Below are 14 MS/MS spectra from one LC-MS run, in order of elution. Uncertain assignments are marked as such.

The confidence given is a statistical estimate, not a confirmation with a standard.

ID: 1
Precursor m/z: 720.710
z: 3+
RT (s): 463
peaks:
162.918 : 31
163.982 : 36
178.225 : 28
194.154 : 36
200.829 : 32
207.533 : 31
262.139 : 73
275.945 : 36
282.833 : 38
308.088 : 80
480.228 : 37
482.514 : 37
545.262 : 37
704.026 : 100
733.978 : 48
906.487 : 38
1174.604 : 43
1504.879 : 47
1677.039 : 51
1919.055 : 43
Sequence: unidentified

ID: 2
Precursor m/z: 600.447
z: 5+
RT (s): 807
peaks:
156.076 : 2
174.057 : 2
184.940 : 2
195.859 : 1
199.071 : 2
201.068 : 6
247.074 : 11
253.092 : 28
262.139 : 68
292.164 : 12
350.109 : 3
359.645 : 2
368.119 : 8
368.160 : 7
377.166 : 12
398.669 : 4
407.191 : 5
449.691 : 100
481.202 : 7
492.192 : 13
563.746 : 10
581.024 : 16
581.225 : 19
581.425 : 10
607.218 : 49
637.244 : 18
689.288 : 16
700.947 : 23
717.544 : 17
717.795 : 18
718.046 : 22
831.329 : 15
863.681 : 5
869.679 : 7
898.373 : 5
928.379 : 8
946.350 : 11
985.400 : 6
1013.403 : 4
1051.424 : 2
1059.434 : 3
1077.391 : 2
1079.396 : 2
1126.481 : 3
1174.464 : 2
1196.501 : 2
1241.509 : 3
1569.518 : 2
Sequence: unidentified

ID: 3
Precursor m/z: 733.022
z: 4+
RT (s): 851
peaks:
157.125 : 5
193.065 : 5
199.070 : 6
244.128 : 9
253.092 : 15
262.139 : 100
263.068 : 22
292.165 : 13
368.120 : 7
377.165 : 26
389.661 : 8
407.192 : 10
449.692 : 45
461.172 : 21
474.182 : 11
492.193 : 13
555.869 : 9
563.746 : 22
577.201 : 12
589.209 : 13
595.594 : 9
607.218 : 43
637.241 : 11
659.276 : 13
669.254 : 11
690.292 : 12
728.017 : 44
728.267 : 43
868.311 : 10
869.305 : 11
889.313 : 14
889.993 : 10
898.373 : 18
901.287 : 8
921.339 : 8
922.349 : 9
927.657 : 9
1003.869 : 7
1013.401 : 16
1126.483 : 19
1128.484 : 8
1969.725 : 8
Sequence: unidentified

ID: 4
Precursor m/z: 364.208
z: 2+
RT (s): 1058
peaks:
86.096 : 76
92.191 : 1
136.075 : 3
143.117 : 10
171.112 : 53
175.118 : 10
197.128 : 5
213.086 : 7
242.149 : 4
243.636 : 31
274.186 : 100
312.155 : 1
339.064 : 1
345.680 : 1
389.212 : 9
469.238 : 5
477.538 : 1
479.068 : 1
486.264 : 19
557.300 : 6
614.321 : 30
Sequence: LGAPDVR
Reliability: 95%
Modifications: none
Fragment ions:
* 86.096 = L/I immonium
* 143.117 = a2
* 171.112 = b2
* 175.118 = y1
* 213.086 = internal-PD
* 242.149 = b3
* 243.636 = y4²⁺
* 274.186 = y2
* 312.155 = internal-PDV
* 389.212 = y3
* 469.238 = y4-NH3
* 486.264 = y4
* 557.300 = y5
* 614.321 = y6

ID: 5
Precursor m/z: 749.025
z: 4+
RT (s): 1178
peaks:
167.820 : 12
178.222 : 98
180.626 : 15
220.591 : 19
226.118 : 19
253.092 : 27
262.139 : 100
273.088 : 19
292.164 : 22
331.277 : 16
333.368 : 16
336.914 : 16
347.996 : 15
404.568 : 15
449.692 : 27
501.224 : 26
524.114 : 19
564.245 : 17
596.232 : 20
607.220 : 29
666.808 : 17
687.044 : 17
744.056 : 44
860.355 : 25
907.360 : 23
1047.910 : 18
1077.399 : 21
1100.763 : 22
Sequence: no confident match

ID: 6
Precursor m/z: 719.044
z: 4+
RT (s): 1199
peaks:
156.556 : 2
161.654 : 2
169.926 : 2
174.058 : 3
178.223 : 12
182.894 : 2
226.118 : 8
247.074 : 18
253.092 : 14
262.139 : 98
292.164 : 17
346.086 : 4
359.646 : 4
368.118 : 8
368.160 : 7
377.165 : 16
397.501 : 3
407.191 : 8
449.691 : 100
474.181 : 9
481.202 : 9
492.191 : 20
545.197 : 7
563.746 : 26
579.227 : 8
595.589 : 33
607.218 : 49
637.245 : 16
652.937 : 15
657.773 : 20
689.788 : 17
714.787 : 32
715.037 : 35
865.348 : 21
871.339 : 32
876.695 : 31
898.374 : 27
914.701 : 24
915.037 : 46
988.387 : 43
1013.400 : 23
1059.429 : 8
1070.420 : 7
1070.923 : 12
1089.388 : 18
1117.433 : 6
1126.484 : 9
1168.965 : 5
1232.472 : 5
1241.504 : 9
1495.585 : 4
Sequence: unassigned

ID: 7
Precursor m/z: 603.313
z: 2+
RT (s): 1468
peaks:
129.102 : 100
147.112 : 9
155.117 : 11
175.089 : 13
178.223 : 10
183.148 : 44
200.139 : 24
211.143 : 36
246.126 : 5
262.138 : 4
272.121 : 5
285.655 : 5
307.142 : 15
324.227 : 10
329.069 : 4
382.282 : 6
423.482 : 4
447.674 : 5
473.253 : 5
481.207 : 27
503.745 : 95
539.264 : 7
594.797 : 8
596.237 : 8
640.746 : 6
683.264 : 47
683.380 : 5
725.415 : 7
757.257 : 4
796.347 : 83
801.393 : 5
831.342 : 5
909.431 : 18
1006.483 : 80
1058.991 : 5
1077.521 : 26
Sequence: no reliable match

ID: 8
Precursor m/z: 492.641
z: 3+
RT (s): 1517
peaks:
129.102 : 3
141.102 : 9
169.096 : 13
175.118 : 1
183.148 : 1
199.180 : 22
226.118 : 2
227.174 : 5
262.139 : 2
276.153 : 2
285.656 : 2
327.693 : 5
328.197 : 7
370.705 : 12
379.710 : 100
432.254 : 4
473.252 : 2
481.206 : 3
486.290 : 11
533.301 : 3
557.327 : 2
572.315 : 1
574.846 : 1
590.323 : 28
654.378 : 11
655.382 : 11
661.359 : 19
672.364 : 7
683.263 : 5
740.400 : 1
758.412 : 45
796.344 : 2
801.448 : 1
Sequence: unassigned

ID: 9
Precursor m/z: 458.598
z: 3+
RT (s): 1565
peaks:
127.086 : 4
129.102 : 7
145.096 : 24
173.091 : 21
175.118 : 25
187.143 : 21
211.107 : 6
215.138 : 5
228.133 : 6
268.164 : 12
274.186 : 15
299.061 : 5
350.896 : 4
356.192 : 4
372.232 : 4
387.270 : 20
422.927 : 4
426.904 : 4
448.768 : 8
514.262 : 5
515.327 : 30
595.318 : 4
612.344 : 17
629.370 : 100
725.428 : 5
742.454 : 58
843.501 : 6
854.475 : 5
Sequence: unknown

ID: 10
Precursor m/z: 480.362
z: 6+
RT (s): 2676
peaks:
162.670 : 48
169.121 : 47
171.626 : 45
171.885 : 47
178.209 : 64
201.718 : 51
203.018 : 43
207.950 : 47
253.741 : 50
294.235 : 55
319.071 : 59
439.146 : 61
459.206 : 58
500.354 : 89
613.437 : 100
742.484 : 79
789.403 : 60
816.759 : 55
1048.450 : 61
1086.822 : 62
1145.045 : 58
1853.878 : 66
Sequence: none found

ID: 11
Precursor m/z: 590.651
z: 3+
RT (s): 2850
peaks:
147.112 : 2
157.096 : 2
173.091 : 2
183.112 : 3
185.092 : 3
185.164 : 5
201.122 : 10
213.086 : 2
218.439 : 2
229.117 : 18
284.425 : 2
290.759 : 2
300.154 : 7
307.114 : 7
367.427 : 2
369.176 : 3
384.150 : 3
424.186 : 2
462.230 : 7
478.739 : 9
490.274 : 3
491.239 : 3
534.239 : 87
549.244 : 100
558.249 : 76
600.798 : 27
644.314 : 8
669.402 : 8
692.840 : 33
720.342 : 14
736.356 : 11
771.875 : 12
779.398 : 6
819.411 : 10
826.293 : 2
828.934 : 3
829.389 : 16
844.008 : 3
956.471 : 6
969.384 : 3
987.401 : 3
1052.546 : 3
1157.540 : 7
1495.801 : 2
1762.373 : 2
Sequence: no peptide assigned

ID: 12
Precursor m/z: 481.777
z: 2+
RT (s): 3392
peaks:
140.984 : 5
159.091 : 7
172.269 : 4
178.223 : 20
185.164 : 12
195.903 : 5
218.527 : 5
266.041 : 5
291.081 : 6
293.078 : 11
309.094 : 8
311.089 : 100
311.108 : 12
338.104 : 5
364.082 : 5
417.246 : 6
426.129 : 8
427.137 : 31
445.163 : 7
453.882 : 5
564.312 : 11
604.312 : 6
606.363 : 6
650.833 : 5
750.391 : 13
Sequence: LVWFLER
Reliability: 80%
Fragment ions:
* 159.091 = W immonium
* 185.164 = a2
* 417.246 = y3
* 564.312 = y4
* 750.391 = y5

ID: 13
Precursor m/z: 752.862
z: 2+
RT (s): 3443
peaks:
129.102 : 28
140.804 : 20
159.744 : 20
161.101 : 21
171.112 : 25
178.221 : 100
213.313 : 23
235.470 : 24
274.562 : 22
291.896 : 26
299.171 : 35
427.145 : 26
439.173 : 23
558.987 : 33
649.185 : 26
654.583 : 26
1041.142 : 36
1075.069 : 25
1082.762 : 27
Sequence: no confident match

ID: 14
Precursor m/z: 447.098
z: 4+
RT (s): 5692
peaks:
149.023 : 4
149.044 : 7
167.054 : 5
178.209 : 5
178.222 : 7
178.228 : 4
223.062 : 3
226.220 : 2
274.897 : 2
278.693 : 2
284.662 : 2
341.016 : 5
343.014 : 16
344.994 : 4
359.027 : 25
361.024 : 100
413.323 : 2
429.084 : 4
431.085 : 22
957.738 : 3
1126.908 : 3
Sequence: unknown

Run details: Organism(s): Mycolicibacterium smegmatis. Experimental condition: material: cells; genotype: ApeB-FLAG; treatment: anhydrotetracycline induction; dose: 10 ng/mL anhydrotetracycline; time: exponential phase (6 h); medium: Middlebrook 7H9 with 0.2% glycerol and 0.05% Tween 80; extract: anti-FLAG immunoprecipitation eluate. Digestion protease: trypsin. For these measurements the instrument was Orbitrap Fusion Lumos and fragmentation was done by HCD.